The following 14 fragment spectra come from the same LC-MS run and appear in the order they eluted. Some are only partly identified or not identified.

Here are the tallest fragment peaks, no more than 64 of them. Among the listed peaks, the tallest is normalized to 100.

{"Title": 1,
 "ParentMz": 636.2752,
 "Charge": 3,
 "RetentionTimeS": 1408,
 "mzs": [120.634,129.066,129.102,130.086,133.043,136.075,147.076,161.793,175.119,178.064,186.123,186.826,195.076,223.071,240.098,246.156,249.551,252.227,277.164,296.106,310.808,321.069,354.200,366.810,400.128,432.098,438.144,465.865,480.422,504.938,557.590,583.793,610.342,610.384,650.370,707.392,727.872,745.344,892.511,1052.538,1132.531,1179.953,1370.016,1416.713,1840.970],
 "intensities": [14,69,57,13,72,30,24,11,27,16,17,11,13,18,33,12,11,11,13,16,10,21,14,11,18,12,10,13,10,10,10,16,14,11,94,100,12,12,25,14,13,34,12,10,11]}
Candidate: EQC[+57.0215]C[+57.0215]YNC[+57.0215]GKPGH[+57.0215]LAR - 70%
Neutral mass: 1905.804 Da
Fragment assignments: 133.043 = imm. C(cam); 136.075 = imm. Y; 175.119 = y(1); 240.098 = b(2)-H2O; 246.156 = y(2); 277.164 = y(4)++; 354.200 = y(6)++; 400.128 = b(3)-H2O; 438.144 = internal-C[+57.0215]YN; 583.793 = y(10)++; 610.342 = y(5); 707.392 = y(6); 745.344 = y(12)++; 892.511 = y(8); 1052.538 = y(9)

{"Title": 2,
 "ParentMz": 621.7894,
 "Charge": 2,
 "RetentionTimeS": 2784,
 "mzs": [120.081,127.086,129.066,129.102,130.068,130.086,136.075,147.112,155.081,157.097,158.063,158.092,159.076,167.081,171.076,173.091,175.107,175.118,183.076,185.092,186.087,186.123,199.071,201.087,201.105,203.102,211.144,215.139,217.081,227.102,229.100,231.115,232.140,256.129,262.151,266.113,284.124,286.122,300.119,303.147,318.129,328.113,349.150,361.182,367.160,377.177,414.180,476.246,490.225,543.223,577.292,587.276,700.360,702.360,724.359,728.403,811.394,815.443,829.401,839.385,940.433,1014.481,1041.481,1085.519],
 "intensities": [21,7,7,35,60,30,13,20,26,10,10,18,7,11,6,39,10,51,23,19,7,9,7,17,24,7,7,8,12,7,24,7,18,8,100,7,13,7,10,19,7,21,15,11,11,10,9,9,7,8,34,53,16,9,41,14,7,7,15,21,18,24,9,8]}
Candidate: [+26.0157]-MAGQEIPEEGR - 90%
Modifications: an acetaldehyde adduct on the N-terminus
Monoisotopic mass: 1241.5710 Da
Intensity explained: 34%
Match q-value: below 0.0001
Neutral mass: 1241.564 Da
Fragment assignments: 130.068 = a(1); 158.063 = b(1); 158.092 = y(1)-NH3; 175.118 = y(1); 201.105 = a(2); 229.100 = b(2); 232.140 = y(2); 286.122 = b(3); 361.182 = y(3); 414.180 = b(4); 490.225 = y(4); 543.223 = b(5); 587.276 = y(5); 700.360 = y(6); 811.394 = y(7)-H2O; 829.401 = y(7); 940.433 = y(8)-NH3; 1014.481 = y(9); 1085.519 = y(10)

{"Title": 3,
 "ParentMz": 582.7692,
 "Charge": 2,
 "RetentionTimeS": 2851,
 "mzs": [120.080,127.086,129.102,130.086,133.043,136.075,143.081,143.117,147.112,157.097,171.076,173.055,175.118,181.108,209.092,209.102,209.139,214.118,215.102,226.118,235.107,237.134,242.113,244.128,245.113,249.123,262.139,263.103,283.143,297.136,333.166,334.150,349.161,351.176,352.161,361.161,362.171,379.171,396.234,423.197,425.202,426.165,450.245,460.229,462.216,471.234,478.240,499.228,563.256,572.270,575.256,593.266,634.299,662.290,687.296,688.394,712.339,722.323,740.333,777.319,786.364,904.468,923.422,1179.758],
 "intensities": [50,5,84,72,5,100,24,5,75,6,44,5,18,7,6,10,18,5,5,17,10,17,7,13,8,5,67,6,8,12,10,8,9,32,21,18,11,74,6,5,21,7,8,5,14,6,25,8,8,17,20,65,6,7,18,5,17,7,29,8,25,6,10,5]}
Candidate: [+26.0157]-SGAHVDFYDK - 85%
Modifications: an acetaldehyde adduct on the N-terminus
Monoisotopic mass: 1163.5247 Da
Intensity explained: 87%
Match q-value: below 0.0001
Neutral mass: 1163.524 Da
Fragment assignments: 120.080 = imm. F; 129.102 = y(1)-H2O; 130.086 = y(1)-NH3; 136.075 = imm. Y; 143.081 = a(2); 147.112 = y(1); 171.076 = b(2); 181.108 = internal-AH-CO; 209.102 = internal-AH; 209.139 = internal-HV-CO; 214.118 = a(3); 215.102 = internal-VD; 235.107 = internal-DF-CO; 237.134 = internal-HV; 242.113 = b(3); 244.128 = y(2)-H2O; 245.113 = y(2)-NH3; 262.139 = y(2); 263.103 = internal-DF; 297.136 = b(6)++; 351.176 = a(4); 352.161 = internal-HVD; 361.161 = b(4)-H2O; 362.171 = internal-VDF; 379.171 = b(4); 423.197 = internal-AHVD; 425.202 = y(3); 426.165 = internal-DFY; 450.245 = a(5); 460.229 = b(5)-H2O; 462.216 = y(7)++; 478.240 = b(5); 499.228 = internal-HVDF; 572.270 = y(4); 575.256 = b(6)-H2O; 593.266 = b(6); 687.296 = y(5); 712.339 = a(7); 722.323 = b(7)-H2O; 740.333 = b(7); 786.364 = y(6); 923.422 = y(7)

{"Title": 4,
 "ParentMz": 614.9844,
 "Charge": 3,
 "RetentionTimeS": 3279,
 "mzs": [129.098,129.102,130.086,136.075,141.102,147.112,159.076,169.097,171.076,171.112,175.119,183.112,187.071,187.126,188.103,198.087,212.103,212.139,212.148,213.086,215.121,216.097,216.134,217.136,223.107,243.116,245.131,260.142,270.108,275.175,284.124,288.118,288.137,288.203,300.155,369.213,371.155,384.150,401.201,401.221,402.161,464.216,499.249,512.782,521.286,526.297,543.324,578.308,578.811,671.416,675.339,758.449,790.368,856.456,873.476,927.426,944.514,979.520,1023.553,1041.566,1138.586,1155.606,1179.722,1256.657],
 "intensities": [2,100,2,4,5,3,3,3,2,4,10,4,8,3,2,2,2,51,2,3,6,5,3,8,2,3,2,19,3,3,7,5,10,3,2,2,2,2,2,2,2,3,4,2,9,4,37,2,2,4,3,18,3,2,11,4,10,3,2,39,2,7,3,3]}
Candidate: [+57.0215]-VMLGETNPADSKPGTIR - 70%
Neutral mass: 1841.931 Da
Fragment assignments: 129.102 = a(1); 141.102 = internal-PA-CO; 159.076 = internal-GT; 169.097 = internal-PA; 171.112 = internal-LG; 175.119 = y(1); 187.071 = internal-GE; 188.103 = internal-TN-CO; 198.087 = internal-TN-H2O; 212.103 = internal-NP; 216.097 = internal-TN; 216.134 = internal-SK; 217.136 = internal-ML-CO; 245.131 = internal-ML; 260.142 = a(2); 270.108 = internal-GET-H2O; 284.124 = internal-PAD; 288.118 = internal-GET; 288.137 = b(2); 288.203 = y(2); 300.155 = internal-LGE; 369.213 = internal-PGTI; 371.155 = internal-PADS; 401.201 = internal-LGET; 401.221 = b(3); 402.161 = internal-GETN; 499.249 = internal-PADSK; 521.286 = y(10)++; 526.297 = y(5)-NH3; 543.324 = y(5); 578.308 = y(11)++; 578.811 = y(11)++ 13C; 671.416 = y(6); 758.449 = y(7); 856.456 = y(8)-NH3; 873.476 = y(8); 944.514 = y(9); 1023.553 = y(10)-H2O; 1041.566 = y(10); 1138.586 = y(11)-NH3; 1155.606 = y(11); 1256.657 = y(12)

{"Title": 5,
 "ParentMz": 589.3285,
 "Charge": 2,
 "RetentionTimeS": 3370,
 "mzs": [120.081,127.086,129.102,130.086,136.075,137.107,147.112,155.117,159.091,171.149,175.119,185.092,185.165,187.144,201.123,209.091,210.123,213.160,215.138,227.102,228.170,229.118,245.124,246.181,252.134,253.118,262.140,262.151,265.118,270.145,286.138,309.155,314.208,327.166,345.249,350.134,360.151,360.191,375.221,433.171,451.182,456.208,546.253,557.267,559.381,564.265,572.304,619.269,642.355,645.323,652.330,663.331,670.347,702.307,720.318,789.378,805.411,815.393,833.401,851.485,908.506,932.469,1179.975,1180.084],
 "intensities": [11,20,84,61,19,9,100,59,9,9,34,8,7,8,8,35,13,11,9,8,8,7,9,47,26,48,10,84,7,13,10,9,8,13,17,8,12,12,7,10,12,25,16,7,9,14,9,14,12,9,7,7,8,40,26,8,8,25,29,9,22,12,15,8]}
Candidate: [+26.0157]-DKGEYTLVVK - 90%
Modifications: an acetaldehyde adduct on the N-terminus
Monoisotopic mass: 1176.6390 Da
Intensity explained: 59%
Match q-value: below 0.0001
Neutral mass: 1176.642 Da
Fragment assignments: 129.102 = y(1)-H2O; 130.086 = y(1)-NH3; 136.075 = imm. Y; 147.112 = y(1); 185.165 = internal-LV-CO; 187.144 = internal-TL-CO; 213.160 = internal-LV; 215.138 = internal-TL; 228.170 = y(2)-H2O; 246.181 = y(2); 252.134 = b(2)-H2O; 253.118 = b(2)-NH3; 265.118 = internal-YT; 270.145 = b(2); 309.155 = b(3)-H2O; 314.208 = internal-TLV; 327.166 = b(3); 345.249 = y(3); 350.134 = internal-GEY; 451.182 = internal-GEYT; 456.208 = b(4); 559.381 = y(5); 619.269 = b(5); 702.307 = b(6)-H2O; 720.318 = b(6); 805.411 = a(7); 815.393 = b(7)-H2O; 833.401 = b(7); 851.485 = y(7); 908.506 = y(8); 932.469 = b(8)

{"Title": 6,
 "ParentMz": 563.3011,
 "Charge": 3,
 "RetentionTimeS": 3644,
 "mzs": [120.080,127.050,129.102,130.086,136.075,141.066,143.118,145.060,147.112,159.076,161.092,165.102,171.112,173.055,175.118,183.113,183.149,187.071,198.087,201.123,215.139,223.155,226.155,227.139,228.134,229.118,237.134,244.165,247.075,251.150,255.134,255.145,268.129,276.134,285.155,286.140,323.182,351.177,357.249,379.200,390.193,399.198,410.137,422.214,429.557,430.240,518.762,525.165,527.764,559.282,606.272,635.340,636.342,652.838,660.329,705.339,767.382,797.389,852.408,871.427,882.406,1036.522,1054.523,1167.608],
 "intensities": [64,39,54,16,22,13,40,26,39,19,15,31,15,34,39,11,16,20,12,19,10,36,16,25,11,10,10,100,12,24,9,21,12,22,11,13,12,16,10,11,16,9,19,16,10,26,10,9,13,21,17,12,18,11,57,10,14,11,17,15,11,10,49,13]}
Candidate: VAGGVHISGLHTESAPR - 99%
Modifications: none
Elemental formula: C72H118N24O23
Monoisotopic mass: 1686.8802 Da
Intensity explained: 30%
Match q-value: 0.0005
Neutral mass: 1686.881 Da
Fragment assignments: 143.118 = a(2); 171.112 = b(2); 175.118 = y(1); 228.134 = b(3); 255.145 = y(2)-NH3; 285.155 = b(4); 351.177 = internal-GGVH; 390.193 = y(7)-H2O++; 399.198 = y(7)++; 430.240 = y(4); 518.762 = y(10)-H2O++; 527.764 = y(10)++; 559.282 = y(5); 652.838 = y(12)++; 660.329 = y(6); 797.389 = y(7); 1036.522 = y(10)-H2O; 1054.523 = y(10); 1167.608 = y(11)

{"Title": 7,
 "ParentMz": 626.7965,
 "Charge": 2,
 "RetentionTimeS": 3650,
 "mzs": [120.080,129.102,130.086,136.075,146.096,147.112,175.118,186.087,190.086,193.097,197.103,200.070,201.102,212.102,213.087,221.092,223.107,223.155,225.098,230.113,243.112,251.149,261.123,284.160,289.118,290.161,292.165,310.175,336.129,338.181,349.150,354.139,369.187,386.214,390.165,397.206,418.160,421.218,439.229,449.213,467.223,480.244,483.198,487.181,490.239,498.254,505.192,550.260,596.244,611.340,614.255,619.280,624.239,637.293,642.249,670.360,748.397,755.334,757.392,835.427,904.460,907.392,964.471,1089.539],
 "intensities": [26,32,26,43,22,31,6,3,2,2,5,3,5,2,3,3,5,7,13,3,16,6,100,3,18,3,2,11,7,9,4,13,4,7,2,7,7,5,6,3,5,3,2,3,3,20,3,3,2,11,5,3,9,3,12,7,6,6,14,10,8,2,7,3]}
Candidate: [+26.0157]-DFESHITSYK - 90%
Modifications: an acetaldehyde adduct on the N-terminus
Monoisotopic mass: 1251.5772 Da
Intensity explained: 75%
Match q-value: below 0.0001
Neutral mass: 1251.578 Da
Fragment assignments: 120.080 = imm. F; 129.102 = y(1)-H2O; 130.086 = y(1)-NH3; 136.075 = imm. Y; 147.112 = y(1); 197.103 = internal-SH-CO; 223.155 = internal-HI-CO; 225.098 = internal-SH; 251.149 = internal-HI; 261.123 = a(2); 289.118 = b(2); 292.165 = y(2)-H2O; 310.175 = y(2); 336.129 = internal-ESH-H2O; 338.181 = internal-SHI; 354.139 = internal-ESH; 390.165 = a(3); 397.206 = y(3); 418.160 = b(3); 439.229 = internal-SHIT; 467.223 = internal-ESHI; 480.244 = y(4)-H2O; 487.181 = b(4)-H2O; 498.254 = y(4); 505.192 = b(4); 611.340 = y(5); 614.255 = a(5); 624.239 = b(5)-H2O; 642.249 = b(5); 748.397 = y(6); 755.334 = b(6); 835.427 = y(7); 964.471 = y(8)

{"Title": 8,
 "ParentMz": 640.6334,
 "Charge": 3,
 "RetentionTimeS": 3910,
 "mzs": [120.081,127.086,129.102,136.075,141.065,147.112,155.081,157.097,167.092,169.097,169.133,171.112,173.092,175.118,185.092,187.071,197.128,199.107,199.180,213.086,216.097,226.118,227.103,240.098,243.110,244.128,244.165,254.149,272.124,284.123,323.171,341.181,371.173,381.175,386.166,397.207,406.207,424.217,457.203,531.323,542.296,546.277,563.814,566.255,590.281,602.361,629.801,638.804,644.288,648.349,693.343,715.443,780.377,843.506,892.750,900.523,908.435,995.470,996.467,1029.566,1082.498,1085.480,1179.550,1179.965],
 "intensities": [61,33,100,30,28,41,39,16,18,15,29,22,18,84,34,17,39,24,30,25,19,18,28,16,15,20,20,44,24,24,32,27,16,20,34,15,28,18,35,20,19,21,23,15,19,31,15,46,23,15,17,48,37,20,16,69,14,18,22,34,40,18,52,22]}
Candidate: [+26.0157]-LGGSTSDPPSSQSFSFHR - 90%
Modifications: an acetaldehyde adduct on the N-terminus
Monoisotopic mass: 1918.8810 Da
Intensity explained: 37%
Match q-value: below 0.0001
Neutral mass: 1918.878 Da
Fragment assignments: 120.081 = imm. F; 169.133 = a(2); 175.118 = y(1); 197.128 = b(2); 254.149 = b(3); 272.124 = internal-PSS; 323.171 = b(4)-H2O; 341.181 = b(4); 424.217 = b(5)-H2O; 546.277 = y(4); 590.281 = y(10)++; 629.801 = y(11)-H2O++; 638.804 = y(11)++; 644.288 = b(7); 693.343 = y(5); 780.377 = y(6); 908.435 = y(7); 995.470 = y(8); 996.467 = y(8) 13C; 1082.498 = y(9); 1179.550 = y(10)

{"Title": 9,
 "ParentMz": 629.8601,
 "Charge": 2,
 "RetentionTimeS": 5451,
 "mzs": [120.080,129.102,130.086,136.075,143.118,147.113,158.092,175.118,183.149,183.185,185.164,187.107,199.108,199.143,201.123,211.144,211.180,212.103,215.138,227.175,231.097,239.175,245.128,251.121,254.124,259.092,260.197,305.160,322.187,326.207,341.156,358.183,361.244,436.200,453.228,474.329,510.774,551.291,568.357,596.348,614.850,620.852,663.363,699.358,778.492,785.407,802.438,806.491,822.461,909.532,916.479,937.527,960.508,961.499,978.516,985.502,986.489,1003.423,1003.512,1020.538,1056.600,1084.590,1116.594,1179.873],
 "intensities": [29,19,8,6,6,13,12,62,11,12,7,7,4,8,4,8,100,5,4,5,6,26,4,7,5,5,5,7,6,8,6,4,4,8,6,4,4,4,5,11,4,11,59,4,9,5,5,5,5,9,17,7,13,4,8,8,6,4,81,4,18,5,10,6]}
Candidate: [+26.0157]-VLSNRPIMFR - 90%
Modifications: an acetaldehyde adduct on the N-terminus
Monoisotopic mass: 1257.7016 Da
Intensity explained: 71%
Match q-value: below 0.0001
Neutral mass: 1257.706 Da
Fragment assignments: 120.080 = imm. F; 158.092 = y(1)-NH3; 175.118 = y(1); 183.149 = internal-PI-CO; 201.123 = internal-LS; 211.144 = internal-PI; 211.180 = a(2); 239.175 = b(2); 305.160 = y(2)-NH3; 322.187 = y(2); 326.207 = b(3); 358.183 = internal-SNR; 436.200 = y(3)-NH3; 453.228 = y(3); 510.774 = y(8)++; 568.357 = a(5); 596.348 = b(5); 620.852 = parent-H2O++; 663.363 = y(5); 778.492 = a(7); 802.438 = y(6)-NH3; 806.491 = b(7); 909.532 = a(8); 916.479 = y(7)-NH3; 937.527 = b(8); 1003.512 = y(8)-NH3; 1020.538 = y(8); 1056.600 = a(9); 1084.590 = b(9); 1116.594 = y(9)-NH3

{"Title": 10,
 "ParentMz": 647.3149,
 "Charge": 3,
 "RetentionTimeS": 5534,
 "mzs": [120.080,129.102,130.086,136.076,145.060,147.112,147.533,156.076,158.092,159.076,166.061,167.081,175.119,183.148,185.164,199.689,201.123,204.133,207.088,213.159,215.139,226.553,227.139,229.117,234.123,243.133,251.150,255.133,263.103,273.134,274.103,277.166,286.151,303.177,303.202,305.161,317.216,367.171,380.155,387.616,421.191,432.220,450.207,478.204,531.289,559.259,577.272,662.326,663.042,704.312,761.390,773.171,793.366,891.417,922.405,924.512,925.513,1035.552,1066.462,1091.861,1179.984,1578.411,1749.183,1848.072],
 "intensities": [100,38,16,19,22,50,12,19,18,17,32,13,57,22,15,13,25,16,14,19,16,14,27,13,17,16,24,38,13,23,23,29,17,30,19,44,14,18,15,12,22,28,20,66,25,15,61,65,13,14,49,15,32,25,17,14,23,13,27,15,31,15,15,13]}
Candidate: [+26.0157]-EGHQVALLSGEMMVEQR - 90%
Modifications: an acetaldehyde adduct on the N-terminus
Monoisotopic mass: 1938.9292 Da
Intensity explained: 35%
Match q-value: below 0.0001
Neutral mass: 1938.923 Da
Fragment assignments: 158.092 = y(1)-NH3; 175.119 = y(1); 274.103 = internal-SGE; 286.151 = y(2)-NH3; 303.177 = y(2); 432.220 = y(3); 450.207 = a(4); 478.204 = b(4); 531.289 = y(4); 559.259 = b(5)-H2O; 577.272 = b(5); 662.326 = y(5); 761.390 = b(7); 793.366 = y(6); 922.405 = y(7); 1066.462 = y(9)

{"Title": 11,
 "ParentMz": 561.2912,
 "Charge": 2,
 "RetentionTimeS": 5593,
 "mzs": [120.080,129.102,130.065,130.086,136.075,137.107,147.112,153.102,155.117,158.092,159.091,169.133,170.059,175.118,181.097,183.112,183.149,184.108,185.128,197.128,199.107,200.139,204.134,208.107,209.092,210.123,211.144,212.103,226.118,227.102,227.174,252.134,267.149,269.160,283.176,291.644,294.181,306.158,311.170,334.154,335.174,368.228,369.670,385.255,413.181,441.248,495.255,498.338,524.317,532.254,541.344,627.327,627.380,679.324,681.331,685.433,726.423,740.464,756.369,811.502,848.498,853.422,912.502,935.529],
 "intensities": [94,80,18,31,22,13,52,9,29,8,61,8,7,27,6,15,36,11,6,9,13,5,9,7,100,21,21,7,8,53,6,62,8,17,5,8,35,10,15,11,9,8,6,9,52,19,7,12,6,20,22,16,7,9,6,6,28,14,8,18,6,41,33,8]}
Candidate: [+26.0157]-NKPEWFFK - 85%
Modifications: an acetaldehyde adduct on the N-terminus
Monoisotopic mass: 1120.5706 Da
Intensity explained: 44%
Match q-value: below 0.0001
Neutral mass: 1120.568 Da
Fragment assignments: 120.080 = imm. F; 129.102 = y(1)-H2O; 130.086 = y(1)-NH3; 147.112 = y(1); 159.091 = imm. W; 252.134 = b(2)-NH3; 269.160 = b(2); 294.181 = y(2); 413.181 = internal-PEW; 441.248 = y(3); 495.255 = b(4); 627.327 = y(4); 681.331 = b(5); 756.369 = y(5); 853.422 = y(6)

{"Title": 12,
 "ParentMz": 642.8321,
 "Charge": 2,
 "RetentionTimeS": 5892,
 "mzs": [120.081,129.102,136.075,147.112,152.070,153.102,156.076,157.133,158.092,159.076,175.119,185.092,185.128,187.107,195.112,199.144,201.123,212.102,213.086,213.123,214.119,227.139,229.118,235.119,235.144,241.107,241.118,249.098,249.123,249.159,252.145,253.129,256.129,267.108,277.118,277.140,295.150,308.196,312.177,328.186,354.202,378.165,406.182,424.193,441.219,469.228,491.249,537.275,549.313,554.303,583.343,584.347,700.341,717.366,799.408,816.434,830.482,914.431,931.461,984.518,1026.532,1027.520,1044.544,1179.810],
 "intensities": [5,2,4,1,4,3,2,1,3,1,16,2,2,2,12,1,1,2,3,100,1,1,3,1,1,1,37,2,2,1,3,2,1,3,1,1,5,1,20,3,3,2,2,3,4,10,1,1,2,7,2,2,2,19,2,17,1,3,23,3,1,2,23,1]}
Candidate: [+26.0157]-DVLDVYIEHR - 85%
Modifications: an acetaldehyde adduct on the N-terminus
Monoisotopic mass: 1283.6510 Da
Intensity explained: 81%
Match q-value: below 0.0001
Neutral mass: 1283.650 Da
Fragment assignments: 136.075 = imm. Y; 158.092 = y(1)-NH3; 175.119 = y(1); 201.123 = internal-LD-CO; 213.123 = a(2); 229.118 = internal-LD; 241.118 = b(2); 249.098 = internal-EH-H2O; 267.108 = internal-EH; 295.150 = y(2)-NH3; 312.177 = y(2); 328.186 = internal-VLD; 354.202 = b(3); 378.165 = internal-DVY; 424.193 = y(3)-NH3; 441.219 = y(3); 469.228 = b(4); 491.249 = internal-LDVY; 537.275 = y(4)-NH3; 554.303 = y(4); 700.341 = y(5)-NH3; 717.366 = y(5); 799.408 = y(6)-NH3; 816.434 = y(6); 914.431 = y(7)-NH3; 931.461 = y(7); 1026.532 = y(8)-H2O; 1027.520 = y(8)-NH3; 1044.544 = y(8)

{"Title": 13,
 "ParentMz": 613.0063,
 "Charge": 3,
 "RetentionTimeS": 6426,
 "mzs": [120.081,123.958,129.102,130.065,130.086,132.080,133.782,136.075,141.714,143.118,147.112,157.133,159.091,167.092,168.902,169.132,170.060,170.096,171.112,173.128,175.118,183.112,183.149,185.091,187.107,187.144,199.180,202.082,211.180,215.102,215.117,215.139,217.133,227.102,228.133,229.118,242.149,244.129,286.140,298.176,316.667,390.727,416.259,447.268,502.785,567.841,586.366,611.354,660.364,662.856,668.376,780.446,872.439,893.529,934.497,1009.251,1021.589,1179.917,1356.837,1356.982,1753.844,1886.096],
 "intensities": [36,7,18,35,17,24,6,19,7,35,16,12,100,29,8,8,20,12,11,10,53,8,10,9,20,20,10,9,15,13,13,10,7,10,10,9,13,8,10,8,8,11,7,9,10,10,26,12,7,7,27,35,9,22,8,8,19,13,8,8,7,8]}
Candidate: WTTLNSLQLH[+57.0215]GLQLR - 75%
Neutral mass: 1835.997 Da
Fragment assignments: 159.091 = imm. W; 175.118 = y(1); 390.727 = y(6)++; 416.259 = y(3); 447.268 = y(7)++; 502.785 = y(8)-NH3++; 567.841 = y(9)++; 586.366 = y(5); 611.354 = y(10)++; 668.376 = y(11)++; 780.446 = y(6); 893.529 = y(7); 1021.589 = y(8)

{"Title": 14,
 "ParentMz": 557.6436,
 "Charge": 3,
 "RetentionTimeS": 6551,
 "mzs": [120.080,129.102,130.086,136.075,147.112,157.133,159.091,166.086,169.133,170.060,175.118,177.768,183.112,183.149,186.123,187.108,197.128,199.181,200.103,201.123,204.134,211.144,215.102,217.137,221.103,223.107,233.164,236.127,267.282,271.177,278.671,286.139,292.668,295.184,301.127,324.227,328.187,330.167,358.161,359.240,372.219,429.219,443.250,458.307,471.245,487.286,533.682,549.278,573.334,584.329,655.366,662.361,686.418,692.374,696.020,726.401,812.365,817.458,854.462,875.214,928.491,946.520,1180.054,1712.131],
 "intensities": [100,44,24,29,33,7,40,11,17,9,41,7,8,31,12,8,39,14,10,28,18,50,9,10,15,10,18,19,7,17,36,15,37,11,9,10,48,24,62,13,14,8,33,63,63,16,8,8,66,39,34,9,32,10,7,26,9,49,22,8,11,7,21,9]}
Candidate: [+26.0157]-HGHLIAAQMLDVAIR - 85%
Modifications: an acetaldehyde adduct on the N-terminus
Monoisotopic mass: 1669.9086 Da
Intensity explained: 50%
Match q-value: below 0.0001
Neutral mass: 1669.909 Da
Fragment assignments: 175.118 = y(1); 187.108 = internal-DV-CO; 200.103 = internal-AQ; 215.102 = internal-DV; 221.103 = b(2); 236.127 = b(4)++; 271.177 = y(2)-NH3; 286.139 = internal-DVA; 292.668 = b(5)++; 328.187 = b(6)++; 330.167 = a(3); 358.161 = b(3); 359.240 = y(3); 443.250 = a(4); 458.307 = y(4); 471.245 = b(4); 573.334 = y(5); 584.329 = b(5); 655.366 = b(6); 686.418 = y(6); 726.401 = b(7); 817.458 = y(7); 854.462 = b(8); 928.491 = y(8)-NH3

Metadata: The sample is from Homo sapiens. Recorded for this sample: strain: OCI-AML5; material: cells. Proteolytic enzyme: trypsin. Measured on Q Exactive HF (HCD).